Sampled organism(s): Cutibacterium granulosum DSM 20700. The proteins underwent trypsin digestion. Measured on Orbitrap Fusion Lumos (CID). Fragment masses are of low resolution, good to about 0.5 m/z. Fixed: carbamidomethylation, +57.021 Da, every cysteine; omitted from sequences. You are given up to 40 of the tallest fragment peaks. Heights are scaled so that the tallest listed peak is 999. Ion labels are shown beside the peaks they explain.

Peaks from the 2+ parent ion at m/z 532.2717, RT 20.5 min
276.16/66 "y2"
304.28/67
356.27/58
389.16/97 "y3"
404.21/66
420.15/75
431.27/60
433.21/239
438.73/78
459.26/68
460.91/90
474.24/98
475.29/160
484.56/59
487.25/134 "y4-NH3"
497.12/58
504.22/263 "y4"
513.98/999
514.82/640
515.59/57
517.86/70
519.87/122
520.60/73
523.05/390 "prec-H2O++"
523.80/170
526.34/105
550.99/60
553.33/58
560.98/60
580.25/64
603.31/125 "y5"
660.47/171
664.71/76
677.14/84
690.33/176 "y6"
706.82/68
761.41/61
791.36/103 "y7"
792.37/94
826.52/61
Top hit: AGGSTSVDITR, 0.99
Modified residues: none
Chemical formula: C42H74N14O18
Calculated monoisotopic mass: 1062.5306 Da
Error: -1.6 ppm
Share of listed intensity explained: 24%
Cleavages seen: 6 of 10
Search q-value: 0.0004
Organism: Cutibacterium granulosum
Neutral mass: 1062.529 Da